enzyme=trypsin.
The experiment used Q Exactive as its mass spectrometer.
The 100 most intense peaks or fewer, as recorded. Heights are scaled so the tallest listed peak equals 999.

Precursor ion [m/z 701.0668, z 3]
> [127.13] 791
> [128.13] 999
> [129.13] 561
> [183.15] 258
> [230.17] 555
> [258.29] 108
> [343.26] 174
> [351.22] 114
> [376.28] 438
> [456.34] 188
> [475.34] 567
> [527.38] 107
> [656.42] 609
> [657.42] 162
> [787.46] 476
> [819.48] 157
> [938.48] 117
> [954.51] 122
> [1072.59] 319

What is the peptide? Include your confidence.
  [TMT6plex]-LLAEMLGDPLDTQVK[TMT6plex] [99%]

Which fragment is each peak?
128.13 -> reporter ion, 127.13 -> reporter ion, 656.42 -> b4+, 475.34 -> y2+, 129.13 -> reporter ion, 230.17 -> intact tag, 787.46 -> b5+, 376.28 -> y1+, 1072.59 -> b8+, 456.34 -> b2+, 343.26 -> b1+, 657.42 -> b4+ 13C, 819.48 -> y5+, 527.38 -> b3+

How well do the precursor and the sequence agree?
Calc. m/z 701.0708, error -5.7 ppm.